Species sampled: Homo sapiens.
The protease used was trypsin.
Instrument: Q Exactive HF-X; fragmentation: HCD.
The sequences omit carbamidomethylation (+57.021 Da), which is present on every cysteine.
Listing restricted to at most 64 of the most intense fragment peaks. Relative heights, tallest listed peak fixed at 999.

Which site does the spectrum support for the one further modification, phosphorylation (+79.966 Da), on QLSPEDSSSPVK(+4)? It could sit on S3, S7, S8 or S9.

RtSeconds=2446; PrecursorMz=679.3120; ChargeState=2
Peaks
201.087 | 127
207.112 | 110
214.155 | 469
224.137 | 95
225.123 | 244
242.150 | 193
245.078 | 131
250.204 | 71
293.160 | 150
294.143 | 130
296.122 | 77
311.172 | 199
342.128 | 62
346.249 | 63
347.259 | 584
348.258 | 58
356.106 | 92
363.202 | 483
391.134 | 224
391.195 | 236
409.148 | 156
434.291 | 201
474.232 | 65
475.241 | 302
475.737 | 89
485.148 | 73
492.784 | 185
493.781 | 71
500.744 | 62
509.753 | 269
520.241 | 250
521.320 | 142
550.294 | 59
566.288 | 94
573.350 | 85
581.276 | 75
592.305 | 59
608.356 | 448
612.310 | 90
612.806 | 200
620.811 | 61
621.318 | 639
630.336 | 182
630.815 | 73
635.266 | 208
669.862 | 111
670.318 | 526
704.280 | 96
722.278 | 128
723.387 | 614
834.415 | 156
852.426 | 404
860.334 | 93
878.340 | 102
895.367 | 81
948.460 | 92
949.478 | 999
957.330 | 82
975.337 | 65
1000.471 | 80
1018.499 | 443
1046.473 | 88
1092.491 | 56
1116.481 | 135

Supporting ion data: y6 at 608.356, y7 at 723.387 and y9 at 949.478. Fit: S3, not S7. There is a fit between y6 at 608.356, y7 at 723.387 and y9 at 949.478 and S3, and none between y6 at 608.356, y7 at 723.387 and y9 at 949.478 and S8. The site that agrees with y6 at 608.356, y7 at 723.387 and y9 at 949.478 is S3 and not S9. The location is S3: QLS(ph)PEDSSSPVK(+4).

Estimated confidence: 99%
Matched peaks: 250.204 y2, 347.259 y3, 434.291 y4, 521.320 y5, 608.356 y6, 723.387 y7, 852.426 y8, 949.478 y9, 475.241 y9(2+), 1116.481 y10, 242.150 b2, 409.148 b3, 834.415 y8-H2O, 1018.499 y10-H3PO4, 509.753 y10-H3PO4(2+), 224.137 b2-H2O, 225.123 b2-NH3, 311.172 b3-H3PO4, 391.134 b3-H2O, 214.155 a2, 245.078 ED internal, 342.128 PED internal